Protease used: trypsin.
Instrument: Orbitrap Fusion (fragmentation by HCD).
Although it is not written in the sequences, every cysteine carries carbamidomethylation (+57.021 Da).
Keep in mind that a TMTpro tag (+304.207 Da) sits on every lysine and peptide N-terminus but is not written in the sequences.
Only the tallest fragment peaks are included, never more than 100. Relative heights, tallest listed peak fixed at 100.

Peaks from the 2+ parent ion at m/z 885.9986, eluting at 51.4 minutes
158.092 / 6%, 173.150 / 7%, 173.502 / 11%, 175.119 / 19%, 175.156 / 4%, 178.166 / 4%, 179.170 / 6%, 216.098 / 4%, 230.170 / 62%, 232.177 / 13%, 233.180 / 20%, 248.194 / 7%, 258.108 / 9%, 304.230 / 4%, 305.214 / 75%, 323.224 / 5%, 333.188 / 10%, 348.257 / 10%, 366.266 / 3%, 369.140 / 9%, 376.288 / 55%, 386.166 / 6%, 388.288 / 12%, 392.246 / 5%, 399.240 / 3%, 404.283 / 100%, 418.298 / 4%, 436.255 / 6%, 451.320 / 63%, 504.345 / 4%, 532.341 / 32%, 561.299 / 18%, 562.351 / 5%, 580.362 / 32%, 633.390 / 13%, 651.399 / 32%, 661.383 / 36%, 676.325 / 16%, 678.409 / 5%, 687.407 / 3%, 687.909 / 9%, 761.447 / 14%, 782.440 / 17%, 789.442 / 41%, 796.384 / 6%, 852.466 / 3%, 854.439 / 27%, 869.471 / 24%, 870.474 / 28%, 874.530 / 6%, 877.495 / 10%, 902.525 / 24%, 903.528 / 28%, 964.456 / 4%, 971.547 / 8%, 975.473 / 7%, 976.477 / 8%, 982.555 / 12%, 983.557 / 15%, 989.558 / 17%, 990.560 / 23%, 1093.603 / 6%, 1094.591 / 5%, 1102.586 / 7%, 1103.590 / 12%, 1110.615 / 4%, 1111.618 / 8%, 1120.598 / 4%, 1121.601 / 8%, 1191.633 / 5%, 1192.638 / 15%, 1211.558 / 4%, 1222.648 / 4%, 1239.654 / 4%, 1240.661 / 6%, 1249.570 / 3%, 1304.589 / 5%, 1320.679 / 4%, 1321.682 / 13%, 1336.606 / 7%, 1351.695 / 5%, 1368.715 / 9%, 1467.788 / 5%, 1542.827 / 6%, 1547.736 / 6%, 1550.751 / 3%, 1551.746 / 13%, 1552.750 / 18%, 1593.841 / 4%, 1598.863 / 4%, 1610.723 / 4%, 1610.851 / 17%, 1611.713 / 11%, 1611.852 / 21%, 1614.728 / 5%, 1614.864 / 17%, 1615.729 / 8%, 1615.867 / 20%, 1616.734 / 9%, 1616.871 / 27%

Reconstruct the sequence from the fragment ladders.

The precursor ion at m/z 885.9986 carries charge 2+, so its neutral mass is 1769.983 Da.

y ions: C-terminus first, starting mass water plus a proton (19.018):
y1 451.320: +432.302 = K(+304.21)
y2 580.362: +129.042 = E
y3 651.399: +71.037 = A
y4 782.440: +131.041 = M
y5 869.471: +87.031 = S
y6 982.555: +113.084 = L/I
y7 1110.615: +128.060 = Q
y8 1239.654: +129.039 = E
MH+ minus the last y ion: 531.34 = tentatively A + R, or L/I + N, or Q + V, after taking off the terminal +304.21, order unknown

The b series is read from the N-terminus and starts from a proton (1.007):
b1 404.283: +403.276 = V with the terminal +304.21
b2 532.341: +128.058 = Q
b3 661.383: +129.042 = E
b4 789.442: +128.059 = Q
b5 902.525: +113.083 = L/I
b6 989.558: +87.033 = S
b7 1120.598: +131.040 = M
b8 1191.633: +71.035 = A
b9 1320.679: +129.046 = E
Last b ion to whole peptide (MH+, less water): 432.30 = K(+304.21)

The spectrum is assigned to VQEQLSMAEK, calculated mass 1769.984 Da. Note that the steps do not separate L from I.

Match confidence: very high, 99%
Assigned peaks: 404.283 = b1, 305.214 = tag ion, 451.320 = y1, 376.288 = a1, 789.442 = b4, 661.383 = b3, 651.399 = y3, 580.362 = y2, 532.341 = b2, 903.528 = b5+i, 902.525 = b5, 869.471 = y5, 989.558 = b6, 782.440 = y4, 761.447 = a4, 633.390 = a3, 982.555 = y6, 258.108 = int(QE), 971.547 = b6-H2O, 1102.586 = b7-H2O, 874.530 = a5, 1240.661 = y8+i, 386.166 = int(QEQ), 1191.633 = b8, 562.351 = y2-H2O, 1239.654 = y8, 504.345 = a2, 1320.679 = b9, 1110.615 = y7, 1120.598 = b7